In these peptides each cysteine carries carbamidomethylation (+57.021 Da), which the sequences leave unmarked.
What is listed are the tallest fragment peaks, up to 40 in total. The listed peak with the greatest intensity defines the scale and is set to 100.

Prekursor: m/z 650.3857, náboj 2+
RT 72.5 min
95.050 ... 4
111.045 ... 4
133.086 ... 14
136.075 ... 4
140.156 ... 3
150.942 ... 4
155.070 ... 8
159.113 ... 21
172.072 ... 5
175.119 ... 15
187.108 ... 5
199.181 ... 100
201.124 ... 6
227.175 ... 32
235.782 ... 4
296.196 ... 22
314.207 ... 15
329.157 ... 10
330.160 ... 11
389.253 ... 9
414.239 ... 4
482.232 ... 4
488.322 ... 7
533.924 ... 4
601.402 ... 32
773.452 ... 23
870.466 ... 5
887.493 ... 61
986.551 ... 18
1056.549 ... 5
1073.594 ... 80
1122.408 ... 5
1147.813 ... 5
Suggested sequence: IISVNGDLVTIR
Probability correct: 0.99
Calculated mass: 1298.7558 Da; Mass error: +0.8 ppm; Bonds covered: 8 of 11; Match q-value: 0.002; Protein: Fatty acid-binding protein, adipocyte (Fabp4, P04117); Species: Mus musculus; Specificity: one end was not made by the enzyme; Order not fixed by the main ion series: G6-D7, T10-I11
Assigned peaks:
| m/z | ion |
|---|---|
| 159.113 | SV-28 internal |
| 172.072 | NG internal |
| 175.119 | y1 |
| 187.108 | SV internal |
| 199.181 | a2 |
| 201.124 | IS internal |
| 227.175 | b2 |
| 296.196 | b3-18 |
| 314.207 | b3 |
| 389.253 | y3 |
| 488.322 | y4 |
| 601.402 | y5 |
| 773.452 | y7 |
| 870.466 | y8-17 |
| 887.493 | y8 |
| 1073.594 | y10 |

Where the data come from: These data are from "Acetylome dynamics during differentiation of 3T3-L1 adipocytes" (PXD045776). Sample: Mus musculus. The sample: strain: 3T3-L1; material: differentiating adipocyte cells; extract: acetyl-lysine peptide immunoaffinity enrichment. Digest: trypsin. MS instrument: Q Exactive HF.